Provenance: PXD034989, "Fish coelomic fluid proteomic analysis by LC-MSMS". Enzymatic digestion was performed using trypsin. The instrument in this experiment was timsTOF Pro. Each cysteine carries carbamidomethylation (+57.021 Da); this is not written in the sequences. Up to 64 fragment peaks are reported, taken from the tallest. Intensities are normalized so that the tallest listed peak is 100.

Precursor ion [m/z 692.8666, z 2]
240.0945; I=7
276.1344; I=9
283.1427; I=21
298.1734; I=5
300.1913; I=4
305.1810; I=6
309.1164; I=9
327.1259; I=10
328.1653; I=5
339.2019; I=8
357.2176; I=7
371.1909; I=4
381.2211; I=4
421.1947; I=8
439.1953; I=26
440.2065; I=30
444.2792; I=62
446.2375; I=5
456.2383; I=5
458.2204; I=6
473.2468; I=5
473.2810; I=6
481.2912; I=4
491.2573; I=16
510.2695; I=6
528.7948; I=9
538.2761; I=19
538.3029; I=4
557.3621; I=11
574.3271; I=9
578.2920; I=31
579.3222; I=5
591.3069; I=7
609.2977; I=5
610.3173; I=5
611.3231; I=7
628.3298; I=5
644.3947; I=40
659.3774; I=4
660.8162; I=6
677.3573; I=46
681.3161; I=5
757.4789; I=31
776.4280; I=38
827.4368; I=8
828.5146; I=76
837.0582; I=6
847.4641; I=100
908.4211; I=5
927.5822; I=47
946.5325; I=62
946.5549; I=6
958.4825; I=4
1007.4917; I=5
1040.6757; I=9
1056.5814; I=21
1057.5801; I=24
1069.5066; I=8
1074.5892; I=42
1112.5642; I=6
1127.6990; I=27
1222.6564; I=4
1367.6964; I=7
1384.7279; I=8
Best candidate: YFQVAVVSWGTK (almost certain)
Modifications: none | Elemental formula: C67H97N15O17 | Calculated mass: 1383.7187 Da | Precursor mass error: -0.0 ppm | Explained intensity: 46%
Assigned peaks: y(3) +GTK (305.1810) | y(4) +W (491.2573) | y(5) +S (578.2920) | y(6) +V (677.3573) | y(7) +V (776.4280) | y(8) +A (847.4641) | y(9) +V (946.5325) | y(10) +Q (1074.5892) | b(3) +YFQ (439.1953) | b(5) +VA (609.2977) | y(4)-H2O (473.2468) | y(10)-H2O (1056.5814) | y(10)-H2O^2 (528.7948) | a(2) (283.1427) | parent (1384.7279) | internal FQ (276.1344) | internal FQVA (446.2375) | y(10)-H2O+i (1057.5801)
Likely interfering peptide: EQSLVALSLPVTK [z=2] - y(4) (444.2792) | b(4) (458.2204) | y(5) (557.3621) | b(6) (628.3298) | y(6) (644.3947) | y(7) (757.4789) | y(8) (828.5146) | y(9) (927.5822) | y(11) (1127.6990)